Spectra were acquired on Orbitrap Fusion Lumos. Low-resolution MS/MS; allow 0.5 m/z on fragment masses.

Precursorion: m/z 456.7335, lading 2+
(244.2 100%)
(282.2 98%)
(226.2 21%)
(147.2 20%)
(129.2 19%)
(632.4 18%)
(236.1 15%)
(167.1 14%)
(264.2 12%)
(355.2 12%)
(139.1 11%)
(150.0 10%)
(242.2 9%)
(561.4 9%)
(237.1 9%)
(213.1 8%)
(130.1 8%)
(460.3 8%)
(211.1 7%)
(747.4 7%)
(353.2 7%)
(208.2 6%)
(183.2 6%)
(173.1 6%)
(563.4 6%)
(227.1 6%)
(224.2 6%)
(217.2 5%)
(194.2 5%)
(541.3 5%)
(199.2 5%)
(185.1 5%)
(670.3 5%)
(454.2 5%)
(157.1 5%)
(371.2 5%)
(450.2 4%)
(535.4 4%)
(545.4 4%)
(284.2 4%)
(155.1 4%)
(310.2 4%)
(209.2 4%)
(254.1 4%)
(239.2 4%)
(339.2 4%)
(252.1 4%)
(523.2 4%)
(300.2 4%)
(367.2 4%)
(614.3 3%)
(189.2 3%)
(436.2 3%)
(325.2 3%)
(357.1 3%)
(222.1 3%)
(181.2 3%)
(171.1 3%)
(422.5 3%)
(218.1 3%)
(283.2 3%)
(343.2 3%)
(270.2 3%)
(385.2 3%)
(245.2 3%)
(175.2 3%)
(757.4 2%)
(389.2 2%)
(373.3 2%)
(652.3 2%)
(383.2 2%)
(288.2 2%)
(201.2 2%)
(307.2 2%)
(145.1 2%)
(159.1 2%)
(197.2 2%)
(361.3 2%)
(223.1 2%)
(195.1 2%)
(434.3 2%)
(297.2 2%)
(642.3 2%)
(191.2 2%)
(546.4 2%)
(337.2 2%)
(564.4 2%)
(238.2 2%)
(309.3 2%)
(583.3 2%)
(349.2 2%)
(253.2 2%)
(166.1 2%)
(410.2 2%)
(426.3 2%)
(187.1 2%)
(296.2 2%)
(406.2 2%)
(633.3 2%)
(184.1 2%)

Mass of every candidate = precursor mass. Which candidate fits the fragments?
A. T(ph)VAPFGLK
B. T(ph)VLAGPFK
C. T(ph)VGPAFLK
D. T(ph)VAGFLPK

Option D: T(ph)VAGFLPK. The number of matched b and y ions is 3 for A, 3 for B, 3 for C and 5 for D.

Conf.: 99%
Annotated peaks:
  147.2 y1 +K
  244.2 y2 +P
  561.4 y5 +GFL
  632.4 y6 +A
  129.2 y1-H2O
  226.2 y2-H2O
  183.2 b2-H3PO4
  254.1 b3-H3PO4
  633.3 y6 M+1